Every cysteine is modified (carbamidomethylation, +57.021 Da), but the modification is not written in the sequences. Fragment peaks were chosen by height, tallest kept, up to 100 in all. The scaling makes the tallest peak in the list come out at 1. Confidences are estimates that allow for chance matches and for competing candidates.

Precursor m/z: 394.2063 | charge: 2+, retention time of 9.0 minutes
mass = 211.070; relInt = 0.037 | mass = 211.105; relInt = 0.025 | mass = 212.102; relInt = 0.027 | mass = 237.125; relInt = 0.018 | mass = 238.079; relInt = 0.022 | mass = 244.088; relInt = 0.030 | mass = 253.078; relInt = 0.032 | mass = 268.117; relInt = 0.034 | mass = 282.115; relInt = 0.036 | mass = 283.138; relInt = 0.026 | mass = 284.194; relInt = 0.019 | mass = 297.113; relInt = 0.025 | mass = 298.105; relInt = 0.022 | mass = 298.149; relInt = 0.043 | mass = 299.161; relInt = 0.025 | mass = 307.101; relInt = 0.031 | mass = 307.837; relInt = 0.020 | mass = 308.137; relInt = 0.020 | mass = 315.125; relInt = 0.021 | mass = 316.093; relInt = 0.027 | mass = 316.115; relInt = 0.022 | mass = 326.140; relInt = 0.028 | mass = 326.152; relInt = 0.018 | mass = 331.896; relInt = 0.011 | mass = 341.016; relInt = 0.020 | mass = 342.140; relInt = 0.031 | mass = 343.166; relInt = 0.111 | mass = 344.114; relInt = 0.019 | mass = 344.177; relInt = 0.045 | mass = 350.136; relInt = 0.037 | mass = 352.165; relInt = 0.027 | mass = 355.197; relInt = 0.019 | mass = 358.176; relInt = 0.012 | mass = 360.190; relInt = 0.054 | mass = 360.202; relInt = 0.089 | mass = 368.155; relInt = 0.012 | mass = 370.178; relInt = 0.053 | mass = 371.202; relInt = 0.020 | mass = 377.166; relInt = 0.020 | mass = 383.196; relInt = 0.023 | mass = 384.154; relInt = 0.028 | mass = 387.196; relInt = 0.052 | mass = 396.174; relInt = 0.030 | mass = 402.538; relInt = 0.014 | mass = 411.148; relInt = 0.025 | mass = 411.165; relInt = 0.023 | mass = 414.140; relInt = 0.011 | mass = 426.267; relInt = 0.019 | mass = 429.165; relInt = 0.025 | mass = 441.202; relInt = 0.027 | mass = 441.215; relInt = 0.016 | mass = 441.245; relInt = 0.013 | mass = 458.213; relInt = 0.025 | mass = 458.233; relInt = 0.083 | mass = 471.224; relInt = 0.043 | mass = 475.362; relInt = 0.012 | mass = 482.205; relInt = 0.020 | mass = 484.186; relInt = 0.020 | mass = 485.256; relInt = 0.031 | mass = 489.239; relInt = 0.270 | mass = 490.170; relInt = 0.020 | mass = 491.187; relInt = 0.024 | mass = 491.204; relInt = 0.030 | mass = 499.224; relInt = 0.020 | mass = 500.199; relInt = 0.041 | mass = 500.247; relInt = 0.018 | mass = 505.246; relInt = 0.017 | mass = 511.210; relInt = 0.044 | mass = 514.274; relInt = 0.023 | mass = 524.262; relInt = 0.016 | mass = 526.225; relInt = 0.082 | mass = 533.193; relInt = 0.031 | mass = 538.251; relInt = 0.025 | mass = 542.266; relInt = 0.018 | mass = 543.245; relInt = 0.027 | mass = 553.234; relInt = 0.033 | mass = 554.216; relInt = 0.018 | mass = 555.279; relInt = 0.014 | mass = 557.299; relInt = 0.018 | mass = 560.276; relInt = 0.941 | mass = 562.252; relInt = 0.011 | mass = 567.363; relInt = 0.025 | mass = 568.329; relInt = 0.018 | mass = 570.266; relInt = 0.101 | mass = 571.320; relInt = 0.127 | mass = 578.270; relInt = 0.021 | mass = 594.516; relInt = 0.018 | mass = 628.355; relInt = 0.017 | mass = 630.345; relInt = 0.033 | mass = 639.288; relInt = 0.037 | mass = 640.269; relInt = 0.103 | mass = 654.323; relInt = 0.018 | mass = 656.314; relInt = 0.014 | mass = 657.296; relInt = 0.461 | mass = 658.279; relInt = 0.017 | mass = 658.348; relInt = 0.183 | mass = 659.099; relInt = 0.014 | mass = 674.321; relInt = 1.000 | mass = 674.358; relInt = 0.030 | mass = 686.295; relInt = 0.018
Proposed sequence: INAENAR
Estimated confidence: 0.98
Formula: C31H54N12O12 | Theoretical neutral mass: 786.3984 Da | Share of listed intensity explained: 52% | Bonds covered: 5 of 6 | Source protein: Biotin carboxylase (CCNA_01961, A0A0H3CAS3) | Organism: Caulobacter vibrioides | Stretches of unproven order: A6-R7
Interpreted peaks:
y3 360.202
y4 489.239
y5 560.276
y6 674.321
b5 542.266
y3-NH3 343.166
y4-H2O 471.224
y5-NH3 543.245
y6-H2O 656.314
y6-NH3 657.296
b2-NH3 211.105

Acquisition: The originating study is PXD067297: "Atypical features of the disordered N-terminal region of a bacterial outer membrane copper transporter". Sample from Caulobacter vibrioides NA1000. Sample details: strain: NA1000; medium: PYE. The proteins underwent trypsin digestion. Tandem mass spectra were obtained on timsTOF Pro.